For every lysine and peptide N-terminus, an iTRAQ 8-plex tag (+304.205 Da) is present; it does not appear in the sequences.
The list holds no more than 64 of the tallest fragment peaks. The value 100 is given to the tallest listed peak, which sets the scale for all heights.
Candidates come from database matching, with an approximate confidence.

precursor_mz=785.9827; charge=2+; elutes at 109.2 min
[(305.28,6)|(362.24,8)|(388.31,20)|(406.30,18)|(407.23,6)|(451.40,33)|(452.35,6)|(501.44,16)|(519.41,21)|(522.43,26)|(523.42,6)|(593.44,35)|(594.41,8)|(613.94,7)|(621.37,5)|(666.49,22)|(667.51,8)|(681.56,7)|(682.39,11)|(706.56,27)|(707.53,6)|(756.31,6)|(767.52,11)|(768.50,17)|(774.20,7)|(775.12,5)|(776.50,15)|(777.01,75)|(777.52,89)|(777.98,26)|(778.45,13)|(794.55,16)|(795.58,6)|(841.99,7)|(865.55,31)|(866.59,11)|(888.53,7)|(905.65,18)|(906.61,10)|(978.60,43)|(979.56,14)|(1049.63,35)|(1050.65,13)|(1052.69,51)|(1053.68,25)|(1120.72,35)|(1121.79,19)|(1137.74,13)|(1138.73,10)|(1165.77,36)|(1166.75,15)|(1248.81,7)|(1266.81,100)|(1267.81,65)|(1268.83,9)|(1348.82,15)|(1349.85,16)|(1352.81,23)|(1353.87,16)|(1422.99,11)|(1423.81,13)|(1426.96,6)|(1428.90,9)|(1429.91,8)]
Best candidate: TIFQAIAAK - near certain
Modified residues: only the fixed ones
Formula: C59[13C]14H123N17[15N]2O18
Precursor error: -12.4 ppm
Share of listed intensity explained: 63%
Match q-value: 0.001
Residues whose order the peaks leave open: none
Peaks accounted for: 406.30 (b1) | 407.23 (b1 isotope) | 451.40 (y1) | 452.35 (y1 isotope) | 501.44 (b2-H2O) | 519.41 (b2) | 522.43 (y2) | 523.42 (y2 isotope) | 593.44 (y3) | 594.41 (y3 isotope) | 666.49 (b3) | 667.51 (b3 isotope) | 706.56 (y4) | 707.53 (y4 isotope) | 776.50 (b4-H2O) | 777.01 (precursor-H2O++) | 777.52 (y5) | 794.55 (b4) | 795.58 (b4 isotope) | 865.55 (b5) | 866.59 (b5 isotope) | 888.53 (y6-NH3) | 905.65 (y6) | 906.61 (y6 isotope) | 978.60 (b6) | 979.56 (b6 isotope) | 1049.63 (b7) | 1050.65 (b7 isotope) | 1052.69 (y7) | 1053.68 (y7 isotope) | 1120.72 (b8) | 1121.79 (b8 isotope) | 1165.77 (y8) | 1166.75 (y8 isotope)

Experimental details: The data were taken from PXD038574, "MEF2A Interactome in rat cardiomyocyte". organism=Rattus norvegicus. The sample: strain: Sprague Dawley; material: primary neonatal cardiomyocytes; treatment: anti-Flag immunoprecipitation; medium: DMEM/F12 with 10% fetal bovine serum; mixed conditions: 3 Flag-MEF2A transfected and 3 non-transfected control IPs. The sample was digested using trypsin. The measurements used Orbitrap Fusion as the mass spectrometer and CID for fragmentation. Fragment tolerance: 0.5 m/z.